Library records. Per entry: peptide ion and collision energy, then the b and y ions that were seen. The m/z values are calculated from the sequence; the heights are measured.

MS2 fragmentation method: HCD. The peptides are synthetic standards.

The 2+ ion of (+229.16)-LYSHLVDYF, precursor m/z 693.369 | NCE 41
166.086 : 20 "y1"
329.150 : 20 "y2"
343.254 : 130 "b1"
365.708 : 440 "b4^2"
422.250 : 70 "b5^2"
506.318 : 290 "b2"
529.298 : 60 "b7^2"
593.350 : 999 "b3"
730.409 : 450 "b4"
843.493 : 30 "b5"
1057.588 : 20 "b7"

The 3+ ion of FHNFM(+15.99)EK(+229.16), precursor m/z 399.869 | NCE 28
273.627 : 30 "b4^2"
285.135 : 350 "b2"
326.681 : 70 "y3^2"
347.144 : 90 "b5^2"
376.276 : 949 "y1"
399.178 : 320 "b3"
505.318 : 999 "y2"
525.766 : 20 "y6^2"
546.246 : 599 "b4"
652.354 : 10 "y3"
693.281 : 80 "b5"

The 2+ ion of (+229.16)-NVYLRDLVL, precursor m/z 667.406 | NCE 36
231.170 : 150 "y2"
344.213 : 260 "b1"
438.269 : 140 "b5^2"
443.282 : 210 "b2"
495.782 : 999 "b6^2"
552.324 : 410 "b7^2"
601.858 : 480 "b8^2"
606.345 : 300 "b3"
719.429 : 250 "b4"
728.466 : 110 "y6"
891.530 : 150 "y7"
990.598 : 190 "y8"

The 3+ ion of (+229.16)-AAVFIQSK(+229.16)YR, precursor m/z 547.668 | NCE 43
175.119 : 500 "y1"
301.207 : 370 "b1"
338.182 : 100 "y2"
348.224 : 30 "y3^2"
372.244 : 769 "b2"
391.740 : 40 "y4^2"
455.769 : 30 "y5^2"
471.313 : 999 "b3"
512.311 : 30 "y6^2"
585.845 : 80 "y7^2"
618.381 : 589 "b4"
635.379 : 80 "y8^2"
652.411 : 30 "b8^2"
670.898 : 100 "y9^2"
695.440 : 20 "y3"
731.465 : 130 "b5"
733.942 : 60 "b9^2"
782.472 : 70 "y4"
859.524 : 40 "b6"
910.531 : 90 "y5"
946.556 : 20 "b7"
1023.615 : 70 "y6"
1170.683 : 100 "y7"
1269.752 : 20 "y8"
1340.789 : 10 "y9"

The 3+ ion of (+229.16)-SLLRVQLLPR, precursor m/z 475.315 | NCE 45
175.119 : 949 "y1"
272.172 : 569 "y2"
317.202 : 709 "b1"
350.239 : 350 "b4^2"
385.256 : 210 "y3"
399.774 : 100 "b5^2"
430.286 : 999 "b2"
463.803 : 569 "b6^2"
497.830 : 80 "y8^2"
498.340 : 360 "y4"
520.345 : 130 "b7^2"
543.370 : 440 "b3"
554.372 : 50 "y9^2"
625.413 : 30 "b9^2"
626.398 : 340 "y5"
725.467 : 380 "y6"
881.568 : 40 "y7"
926.598 : 40 "b6"

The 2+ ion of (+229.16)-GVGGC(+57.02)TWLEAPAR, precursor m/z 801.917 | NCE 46
175.119 : 999 "y1"
246.156 : 70 "y2"
287.192 : 849 "b1"
343.209 : 400 "y3"
386.260 : 320 "b2"
414.246 : 999 "y4"
443.282 : 220 "b3"
500.303 : 340 "b4"
543.289 : 90 "y5"
609.290 : 10 "y11^2"
656.373 : 80 "y6"
660.334 : 559 "b5"
761.381 : 829 "b6"
842.452 : 100 "y7"
943.500 : 70 "y8"
947.461 : 270 "b7"
1060.545 : 80 "b8"
1160.552 : 20 "y10"
1189.587 : 50 "b9"
1217.573 : 60 "y11"
1316.642 : 20 "y12"

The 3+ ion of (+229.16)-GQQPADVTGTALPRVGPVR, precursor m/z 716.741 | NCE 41
175.119 : 679 "y1"
287.192 : 190 "b1"
371.240 : 30 "y3"
390.746 : 80 "y7^2"
415.250 : 410 "b2"
428.262 : 130 "y4"
447.288 : 40 "y8^2"
482.806 : 20 "y9^2"
527.330 : 110 "y5"
543.309 : 999 "b3"
561.841 : 40 "y11^2"
612.365 : 60 "y12^2"
661.899 : 549 "y13^2"
711.399 : 170 "b5"
719.412 : 50 "y14^2"
754.931 : 30 "y15^2"
780.484 : 70 "y7"
803.457 : 260 "y16^2"
811.447 : 30 "b14^2"
826.426 : 619 "b6"
889.492 : 30 "b16^2"
893.568 : 20 "y8"
925.494 : 100 "b7"
938.018 : 20 "b17^2"
987.552 : 70 "b18^2"
1083.563 : 30 "b9"
1122.674 : 40 "y11"
1223.722 : 40 "y12"

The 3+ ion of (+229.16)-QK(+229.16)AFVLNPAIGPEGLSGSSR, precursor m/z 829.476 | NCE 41
120.081 : 10 "F immonium"
175.119 : 90 "y1"
262.151 : 30 "y2"
349.183 : 20 "y3"
393.766 : 300 "b3^2"
406.204 : 50 "y4"
445.222 : 30 "y9^2"
467.300 : 999 "b4^2"
473.733 : 10 "y10^2"
493.237 : 100 "y5"
516.834 : 789 "b5^2"
573.376 : 420 "b6^2"
606.321 : 30 "y6"
630.397 : 899 "b7^2"
663.342 : 260 "y7"
678.924 : 70 "b8^2"
714.442 : 50 "b9^2"
715.487 : 70 "b2"
786.524 : 90 "b3"
792.385 : 50 "y8"
889.437 : 160 "y9"
933.592 : 150 "b4"
946.459 : 360 "y10"
1032.661 : 90 "b5"
1059.543 : 150 "y11"
1130.580 : 50 "y12"
1145.745 : 50 "b6"
1227.633 : 160 "y13"
1259.788 : 70 "b7"
1341.676 : 30 "y14"
1454.760 : 10 "y15"

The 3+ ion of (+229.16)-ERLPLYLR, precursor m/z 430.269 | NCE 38
175.119 : 829 "y1"
258.161 : 999 "b2^2"
288.203 : 160 "y2"
314.703 : 110 "b3^2"
331.205 : 190 "y5^2"
359.213 : 220 "b1"
363.229 : 110 "b4^2"
419.771 : 410 "b5^2"
451.266 : 669 "y3"
465.798 : 100 "y7^2"
501.303 : 400 "b6^2"
515.314 : 40 "b2"
557.845 : 80 "b7^2"
564.350 : 470 "y4"
661.403 : 779 "y5"
774.487 : 140 "y6"
838.535 : 60 "b5"
1001.598 : 30 "b6"

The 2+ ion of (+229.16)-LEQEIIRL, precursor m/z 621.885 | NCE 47
132.102 : 20 "y1"
288.203 : 190 "y2"
343.254 : 300 "b1"
401.287 : 250 "y3"
472.297 : 519 "b2"
514.371 : 120 "y4"
600.355 : 549 "b3"
643.414 : 30 "y5"
729.398 : 999 "b4"
771.472 : 90 "y6"
842.482 : 170 "b5"
900.515 : 120 "y7"